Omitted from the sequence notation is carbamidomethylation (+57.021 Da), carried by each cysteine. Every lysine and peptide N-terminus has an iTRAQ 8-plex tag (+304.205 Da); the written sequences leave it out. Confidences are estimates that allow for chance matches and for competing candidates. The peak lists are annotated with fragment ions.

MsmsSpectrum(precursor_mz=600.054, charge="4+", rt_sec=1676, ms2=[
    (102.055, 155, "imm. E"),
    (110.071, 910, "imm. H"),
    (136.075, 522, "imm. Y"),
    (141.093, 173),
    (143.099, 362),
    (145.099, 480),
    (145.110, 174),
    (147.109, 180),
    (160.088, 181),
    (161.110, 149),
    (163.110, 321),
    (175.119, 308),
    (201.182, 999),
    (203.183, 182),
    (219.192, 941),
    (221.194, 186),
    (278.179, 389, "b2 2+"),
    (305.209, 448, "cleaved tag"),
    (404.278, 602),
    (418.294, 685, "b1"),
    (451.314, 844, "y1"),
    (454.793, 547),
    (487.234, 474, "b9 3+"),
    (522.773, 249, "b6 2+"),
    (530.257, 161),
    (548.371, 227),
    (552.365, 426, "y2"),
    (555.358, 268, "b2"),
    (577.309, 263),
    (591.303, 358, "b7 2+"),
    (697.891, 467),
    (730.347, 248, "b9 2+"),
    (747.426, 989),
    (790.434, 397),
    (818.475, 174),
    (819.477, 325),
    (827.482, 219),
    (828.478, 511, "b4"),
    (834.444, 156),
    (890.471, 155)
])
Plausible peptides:
- LHICTDHYDQEETK	0.99
PTMs: only the fixed ones | Calculated mass: 2396.1892 Da | Share of listed intensity explained: 41% | Backbone bonds with an ion: 8 of 13 | Taxon: Penaeus vannamei | Precursor neutral mass: 2396.187 Da | Termini: one end was not made by the enzyme | Residues the ladder does not order: I3-C4, T5-D6, Y8-D9, Q10-E12

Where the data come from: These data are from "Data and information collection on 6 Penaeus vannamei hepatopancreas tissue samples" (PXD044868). Species sampled: Penaeus vannamei. Sample details: material: hepatopancreas; treatment: white spot syndrome virus infection; time: 12 h post infection. Protein digestion was performed with trypsin. Spectra were acquired on Q Exactive HF.